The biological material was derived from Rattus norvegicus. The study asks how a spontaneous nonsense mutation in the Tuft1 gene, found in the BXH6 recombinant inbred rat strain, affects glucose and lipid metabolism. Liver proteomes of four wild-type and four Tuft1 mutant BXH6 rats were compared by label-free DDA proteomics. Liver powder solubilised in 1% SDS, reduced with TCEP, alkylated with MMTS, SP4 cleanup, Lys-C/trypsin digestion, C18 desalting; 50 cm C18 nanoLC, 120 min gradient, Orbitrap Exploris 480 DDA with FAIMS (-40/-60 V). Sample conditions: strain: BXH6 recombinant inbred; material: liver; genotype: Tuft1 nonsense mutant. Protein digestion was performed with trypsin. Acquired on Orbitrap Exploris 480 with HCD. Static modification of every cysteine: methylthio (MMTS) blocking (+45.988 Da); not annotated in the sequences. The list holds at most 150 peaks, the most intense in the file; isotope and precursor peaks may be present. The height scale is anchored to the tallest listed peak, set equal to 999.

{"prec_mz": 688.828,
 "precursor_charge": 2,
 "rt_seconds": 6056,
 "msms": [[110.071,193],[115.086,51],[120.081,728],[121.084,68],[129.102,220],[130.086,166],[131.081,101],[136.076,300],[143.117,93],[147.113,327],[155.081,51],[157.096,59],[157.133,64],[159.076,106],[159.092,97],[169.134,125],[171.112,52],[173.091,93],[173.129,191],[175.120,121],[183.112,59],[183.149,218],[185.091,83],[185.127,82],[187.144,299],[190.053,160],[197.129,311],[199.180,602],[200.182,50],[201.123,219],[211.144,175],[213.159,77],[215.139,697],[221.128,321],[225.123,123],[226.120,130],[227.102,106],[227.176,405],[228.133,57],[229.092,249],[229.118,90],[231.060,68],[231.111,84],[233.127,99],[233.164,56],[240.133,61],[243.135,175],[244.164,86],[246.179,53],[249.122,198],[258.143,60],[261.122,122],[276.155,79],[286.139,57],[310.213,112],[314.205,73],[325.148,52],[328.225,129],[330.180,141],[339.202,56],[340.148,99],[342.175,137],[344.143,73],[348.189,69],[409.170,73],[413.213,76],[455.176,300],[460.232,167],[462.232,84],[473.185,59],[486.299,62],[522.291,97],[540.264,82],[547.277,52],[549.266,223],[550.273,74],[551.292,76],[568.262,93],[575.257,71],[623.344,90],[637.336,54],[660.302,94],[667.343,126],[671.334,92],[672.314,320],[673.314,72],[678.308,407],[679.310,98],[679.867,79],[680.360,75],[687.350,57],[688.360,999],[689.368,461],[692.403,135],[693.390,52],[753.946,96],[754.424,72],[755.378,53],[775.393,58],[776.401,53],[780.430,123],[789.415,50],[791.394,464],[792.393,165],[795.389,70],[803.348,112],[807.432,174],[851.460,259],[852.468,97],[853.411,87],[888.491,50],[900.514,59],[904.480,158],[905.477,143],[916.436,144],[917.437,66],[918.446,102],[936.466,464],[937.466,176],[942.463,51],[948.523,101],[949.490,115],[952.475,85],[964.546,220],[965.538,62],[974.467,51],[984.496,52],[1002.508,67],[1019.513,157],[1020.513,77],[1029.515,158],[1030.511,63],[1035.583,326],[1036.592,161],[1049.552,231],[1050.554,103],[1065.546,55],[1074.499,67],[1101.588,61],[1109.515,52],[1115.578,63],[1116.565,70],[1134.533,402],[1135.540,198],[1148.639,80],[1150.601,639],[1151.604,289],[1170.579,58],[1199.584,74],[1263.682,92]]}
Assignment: ELDDLIESWEK, probability 0.90
Intensity explained: 24%
Backbone bonds with an ion: 9 of 10
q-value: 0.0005
From protein: Golgin subfamily A member 4 (Golga4, Q5U4E6)
Residues: 1080-1090
Protein's organism: Rattus norvegicus
Assignments: 129.10 is y1-H2O+, 130.09 is y1-NH3+, 147.11 is y1+, 159.09 is Imm-W, 215.14 is a2+, 225.12 is b2-H2O+, 243.14 is b2+, 258.14 is y2-H2O+, 276.16 is y2+, 340.15 is b3-H2O+, 344.14 is int. LDD, 455.18 is b4-H2O+, 462.23 is y3+, 473.19 is b4+, 549.27 is y4+, 550.27 is y4+ iso1, 568.26 is b5-H2O+, 660.30 is y5-H2O+, 678.31 is y5+, 679.31 is y5+ iso1, 791.39 is y6+, 792.39 is y6+ iso1, 904.48 is y7+, 905.48 is y7+ iso1, 1019.51 is y8+, 1020.51 is y8+ iso1, 1134.53 is y9+, 1135.54 is y9+ iso1